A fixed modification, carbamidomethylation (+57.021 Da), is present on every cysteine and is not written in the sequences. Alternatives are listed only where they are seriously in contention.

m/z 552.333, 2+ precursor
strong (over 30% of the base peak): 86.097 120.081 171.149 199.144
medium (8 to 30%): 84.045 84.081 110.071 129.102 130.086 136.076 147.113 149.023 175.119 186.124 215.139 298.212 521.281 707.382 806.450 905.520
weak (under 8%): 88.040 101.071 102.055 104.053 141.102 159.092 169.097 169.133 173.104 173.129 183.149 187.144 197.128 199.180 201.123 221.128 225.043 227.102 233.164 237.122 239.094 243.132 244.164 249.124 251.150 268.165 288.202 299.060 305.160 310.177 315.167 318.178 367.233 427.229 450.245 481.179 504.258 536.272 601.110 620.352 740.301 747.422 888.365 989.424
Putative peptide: VVVVSVAGAFR
Assignment confidence: almost certain, 99%
Calculated mass: 1102.6499 Da; Bonds covered: 7 of 10; Organism: Schistosoma mansoni; Stretches of unproven order: G8-F10
Peak identities: y1 +R at 175.119, y4 +GAF at 450.245, y5 +A at 521.281, y6 +V at 620.352, y7 +S at 707.382, y8 +V at 806.450, y9 +V at 905.520, b2 +VV at 199.144, b3 +V at 298.212, y2-NH3 at 305.160, y5-NH3 at 504.258, a2 at 171.149, int SVAG at 315.167, imm. F at 120.081

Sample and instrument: The sample was obtained from Schistosoma mansoni. The sample: material: male head; time: adult, 45 days after mouse infection; sex: male. The enzyme used for digestion was trypsin.